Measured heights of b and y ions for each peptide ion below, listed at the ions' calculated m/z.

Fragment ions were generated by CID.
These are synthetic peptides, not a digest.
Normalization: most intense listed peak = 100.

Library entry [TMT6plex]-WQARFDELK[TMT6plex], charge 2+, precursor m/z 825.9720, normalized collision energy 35
[376.276, 21%] "y1"
[416.250, 6%] "b1"
[489.360, 31%] "y2"
[517.274, 9%] "b6++"
[518.803, 1%] "y6++"
[544.308, 7%] "b2"
[554.322, 3%] "y7++"
[581.796, 8%] "b7++"
[615.345, 5%] "b3"
[618.402, 75%] "y3"
[638.338, 2%] "b8++"
[733.429, 8%] "y4"
[771.446, 9%] "b4"
[880.498, 12%] "y5"
[918.515, 4%] "b5"
[1033.542, 100%] "b6"
[1036.599, 5%] "y6"
[1107.636, 4%] "y7"
[1162.584, 23%] "b7"
[1235.695, 4%] "y8"
[1275.668, 12%] "b8"

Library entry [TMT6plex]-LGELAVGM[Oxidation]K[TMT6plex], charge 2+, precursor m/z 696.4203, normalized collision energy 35
[343.254, 36%] "b1"
[376.276, 30%] "y1"
[400.276, 15%] "b2"
[523.311, 6%] "y2"
[529.318, 100%] "b3"
[580.333, 62%] "y3"
[642.402, 64%] "b4"
[679.401, 35%] "y4"
[713.440, 61%] "b5"
[750.438, 37%] "y5"
[812.508, 87%] "b6"
[863.522, 40%] "y6"
[869.529, 20%] "b7"
[992.565, 5%] "y7"
[1016.565, 15%] "b8"
[1049.586, 43%] "y8"

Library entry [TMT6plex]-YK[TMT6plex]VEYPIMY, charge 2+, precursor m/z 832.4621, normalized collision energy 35
[313.122, 3%] "y2"
[489.805, 24%] "b4++"
[523.258, 6%] "y4"
[571.337, 36%] "b5++"
[619.863, 34%] "b6++"
[676.405, 100%] "b7++"
[686.322, 5%] "y5"
[741.925, 71%] "b8++"
[750.491, 6%] "b2"
[849.560, 3%] "b3"
[978.602, 14%] "b4"
[1141.666, 26%] "b5"
[1271.691, 1%] "y8"
[1351.803, 4%] "b7"

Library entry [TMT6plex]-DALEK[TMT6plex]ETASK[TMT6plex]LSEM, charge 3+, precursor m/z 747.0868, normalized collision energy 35
[345.197, 36%] "b1"
[416.234, 14%] "b2"
[508.313, 19%] "b5++"
[529.318, 19%] "b3"
[572.834, 44%] "b6++"
[623.358, 33%] "b7++"
[658.361, 78%] "b4"
[702.393, 19%] "b9++"
[791.450, 50%] "y10++"
[836.475, 17%] "y5"
[855.971, 28%] "y11++"
[881.022, 11%] "b10++"
[912.513, 31%] "y12++"
[923.507, 36%] "y6"
[937.564, 8%] "b11++"
[948.032, 100%] "y13++"
[981.080, 6%] "b12++"
[994.544, 28%] "y7"
[1015.619, 3%] "b5"
[1045.601, 3%] "b13++"
[1095.592, 31%] "y8"
[1144.661, 6%] "b6"
[1224.634, 8%] "y9"
[1316.746, 3%] "b8"

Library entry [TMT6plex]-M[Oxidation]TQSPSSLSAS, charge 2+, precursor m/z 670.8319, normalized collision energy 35
[264.119, 17%] "y3"
[377.206, 17%] "b1"
[606.312, 58%] "b3"
[648.320, 58%] "y7"
[693.344, 100%] "b4"
[735.352, 33%] "y8"
[877.429, 25%] "b6"
[964.461, 33%] "y10"
[1077.545, 92%] "b8"
[1164.577, 17%] "b9"

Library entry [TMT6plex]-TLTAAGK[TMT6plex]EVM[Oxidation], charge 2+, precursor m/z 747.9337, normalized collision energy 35
[331.218, 7%] "b1"
[444.302, 10%] "b2"
[545.350, 10%] "b3"
[551.355, 12%] "b7++"
[616.387, 71%] "b4"
[665.411, 100%] "b9++"
[687.424, 17%] "b5"
[808.444, 10%] "y5"
[879.481, 7%] "y6"
[950.518, 7%] "y7"
[1051.566, 10%] "y8"
[1101.703, 2%] "b7"
[1164.650, 5%] "y9"

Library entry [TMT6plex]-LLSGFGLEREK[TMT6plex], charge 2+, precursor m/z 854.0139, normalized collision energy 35
[343.254, 38%] "b1"
[376.276, 32%] "y1"
[456.338, 30%] "b2"
[505.318, 11%] "y2"
[543.370, 20%] "b3"
[554.322, 2%] "y7++"
[582.832, 8%] "y8++"
[600.392, 14%] "b4"
[601.858, 13%] "b9++"
[626.348, 5%] "y9++"
[661.419, 56%] "y3"
[666.380, 15%] "b10++"
[682.890, 11%] "y10++"
[747.460, 19%] "b5"
[790.462, 12%] "y4"
[804.482, 100%] "b6"
[903.546, 6%] "y5"
[917.566, 11%] "b7"
[960.568, 28%] "y6"
[1046.608, 38%] "b8"
[1107.636, 10%] "y7"
[1164.657, 29%] "y8"
[1202.709, 6%] "b9"
[1251.689, 45%] "y9"
[1331.752, 22%] "b10"
[1364.774, 36%] "y10"

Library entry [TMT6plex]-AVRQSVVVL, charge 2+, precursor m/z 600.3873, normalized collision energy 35
[231.170, 4%] "y2"
[301.207, 2%] "b1"
[342.721, 2%] "b4++"
[386.237, 5%] "b5++"
[400.276, 2%] "b2"
[435.772, 19%] "b6++"
[485.306, 78%] "b7++"
[534.840, 100%] "b8++"
[556.377, 3%] "b3"
[771.467, 1%] "b5"
[800.499, 2%] "y7"
[870.536, 9%] "b6"
[899.567, 3%] "y8"
[969.604, 22%] "b7"
[1068.673, 3%] "b8"

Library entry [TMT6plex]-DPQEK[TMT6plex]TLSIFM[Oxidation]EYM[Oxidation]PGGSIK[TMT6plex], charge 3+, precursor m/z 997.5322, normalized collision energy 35
[345.197, 18%] "b1"
[345.721, 2%] "y5++"
[376.276, 14%] "y1"
[394.247, 4%] "y6++"
[489.360, 5%] "y2"
[528.808, 2%] "b5++"
[570.308, 2%] "b3"
[576.392, 5%] "y3"
[579.332, 4%] "b6++"
[613.818, 2%] "y9++"
[633.413, 5%] "y4"
[635.874, 9%] "b7++"
[679.390, 14%] "b8++"
[687.336, 2%] "y10++"
[690.435, 5%] "y5"
[699.351, 5%] "b4"
[735.932, 18%] "b9++"
[760.870, 2%] "y11++"
[787.488, 100%] "y6"
[809.466, 27%] "b10++"
[882.984, 18%] "b11++"
[917.470, 4%] "y14++"
[934.523, 16%] "y7"
[947.505, 29%] "b12++"
[967.994, 5%] "y15++"
[1029.037, 39%] "b13++"
[1056.609, 2%] "b5"
[1097.586, 11%] "y8"
[1102.555, 68%] "b14++"
[1146.623, 4%] "y16++"
[1151.081, 2%] "b15++"
[1157.657, 2%] "b6"
[1179.592, 7%] "b16++"
[1208.102, 5%] "b17++"
[1226.629, 5%] "y9"
[1251.619, 2%] "b18++"
[1270.741, 4%] "b7"
[1308.161, 4%] "b19++"
[1323.700, 14%] "y19++"
[1357.773, 4%] "b8"
[1373.664, 4%] "y10"
[1470.857, 5%] "b9"
[1520.733, 4%] "y11"
[1617.925, 5%] "b10"
[1764.961, 2%] "b11"

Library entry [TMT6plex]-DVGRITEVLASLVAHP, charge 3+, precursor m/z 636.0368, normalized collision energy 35
[253.130, 1%] "y2"
[345.197, 2%] "b1"
[500.785, 2%] "b7++"
[501.287, 1%] "b3"
[550.319, 2%] "b8++"
[606.861, 4%] "b9++"
[623.351, 1%] "y6"
[642.380, 3%] "b10++"
[685.896, 12%] "b11++"
[742.438, 22%] "b12++"
[781.457, 2%] "y15++"
[791.972, 43%] "b13++"
[807.472, 1%] "y8"
[827.490, 100%] "b14++"
[896.020, 6%] "b15++"

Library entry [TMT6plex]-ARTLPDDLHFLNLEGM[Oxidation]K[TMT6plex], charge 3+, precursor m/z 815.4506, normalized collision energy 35
[376.276, 20%] "y1"
[442.264, 36%] "b6++"
[468.755, 8%] "y6++"
[499.777, 40%] "b7++"
[523.311, 8%] "y2"
[556.319, 12%] "b8++"
[580.333, 48%] "y3"
[598.831, 8%] "y8++"
[624.849, 92%] "b9++"
[667.360, 16%] "y9++"
[671.440, 12%] "b4"
[698.383, 60%] "b10++"
[709.375, 32%] "y4"
[723.902, 44%] "y10++"
[754.925, 96%] "b11++"
[781.416, 20%] "y11++"
[822.459, 8%] "y5"
[868.488, 72%] "b13++"
[883.520, 16%] "b6"
[933.010, 100%] "b14++"
[936.502, 32%] "y6"
[961.520, 16%] "b15++"
[998.547, 72%] "b7"
[1035.038, 20%] "b16++"
[1049.586, 24%] "y7"
[1111.631, 16%] "b8"
[1196.655, 20%] "y8"
[1248.690, 8%] "b9"
[1446.798, 12%] "y10"
[1561.825, 4%] "y11"

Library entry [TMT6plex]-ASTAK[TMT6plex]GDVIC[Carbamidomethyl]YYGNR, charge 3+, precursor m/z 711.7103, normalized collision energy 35
[301.207, 5%] "b1"
[346.183, 2%] "y3"
[388.239, 3%] "b2"
[459.295, 9%] "b5++"
[487.805, 3%] "b6++"
[489.287, 4%] "b3"
[509.247, 9%] "y4"
[545.319, 100%] "b7++"
[560.324, 3%] "b4"
[594.853, 18%] "b8++"
[651.395, 26%] "b9++"
[672.310, 7%] "y5"
[731.410, 20%] "b10++"
[787.403, 5%] "y11++"
[812.942, 18%] "b11++"
[822.922, 8%] "y12++"
[832.341, 11%] "y6"
[873.446, 6%] "y13++"
[894.474, 12%] "b12++"
[917.582, 23%] "b5"
[922.984, 8%] "b13++"
[945.425, 11%] "y7"
[974.604, 1%] "b6"
[980.006, 22%] "b14++"
[1044.493, 41%] "y8"
[1089.630, 1%] "b7"
[1159.520, 2%] "y9"
[1216.542, 5%] "y10"
[1301.783, 1%] "b9"

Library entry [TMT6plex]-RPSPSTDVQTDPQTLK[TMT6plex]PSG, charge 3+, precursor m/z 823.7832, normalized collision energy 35
[386.271, 1%] "b1"
[485.761, 12%] "b7++"
[528.816, 3%] "y8++"
[535.296, 2%] "b8++"
[599.325, 6%] "b9++"
[617.382, 5%] "y4"
[649.849, 2%] "b10++"
[707.362, 100%] "b11++"
[730.466, 3%] "y5"
[831.514, 3%] "y6"
[870.442, 2%] "b14++"
[926.984, 3%] "b15++"
[970.516, 2%] "b7"
[1056.625, 31%] "y8"
[1069.584, 2%] "b8"
[1105.613, 8%] "b16++"
[1171.652, 2%] "y9"
[1197.642, 1%] "b9"
[1272.700, 1%] "y10"
[1413.717, 5%] "b11"
[1499.827, 2%] "y12"

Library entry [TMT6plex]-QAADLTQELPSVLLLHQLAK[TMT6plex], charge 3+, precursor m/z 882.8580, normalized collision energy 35
[280.702, 1%] "y3++"
[344.731, 1%] "y4++"
[358.229, 6%] "b1"
[376.276, 40%] "y1"
[413.261, 18%] "y5++"
[429.266, 10%] "b2"
[447.313, 42%] "y2"
[469.803, 14%] "y6++"
[500.303, 7%] "b3"
[526.345, 7%] "y7++"
[560.397, 56%] "y3"
[582.887, 10%] "y8++"
[615.330, 42%] "b4"
[632.421, 4%] "y9++"
[675.937, 6%] "y10++"
[688.456, 59%] "y4"
[724.464, 47%] "y11++"
[728.414, 25%] "b5"
[781.006, 26%] "y12++"
[825.514, 100%] "y5"
[829.462, 24%] "b6"
[845.527, 17%] "y13++"
[909.556, 5%] "y14++"
[938.598, 42%] "y6"
[957.520, 20%] "b7"
[960.080, 10%] "y15++"
[980.059, 24%] "b16++"
[1016.622, 15%] "y16++"
[1044.089, 48%] "b17++"
[1051.682, 20%] "y7"
[1074.135, 7%] "y17++"
[1086.563, 38%] "b8"
[1100.631, 52%] "b18++"
[1109.654, 3%] "y18++"
[1136.149, 35%] "b19++"
[1145.173, 10%] "y19++"
[1164.767, 17%] "y8"
[1199.647, 87%] "b9"
[1263.835, 2%] "y9"
[1350.867, 6%] "y10"
[1383.732, 2%] "b11"
[1447.920, 27%] "y11"
[1482.800, 3%] "b12"
[1561.004, 1%] "y12"
[1595.884, 6%] "b13"
[1690.047, 3%] "y13"
[1708.968, 6%] "b14"
[1822.052, 12%] "b15"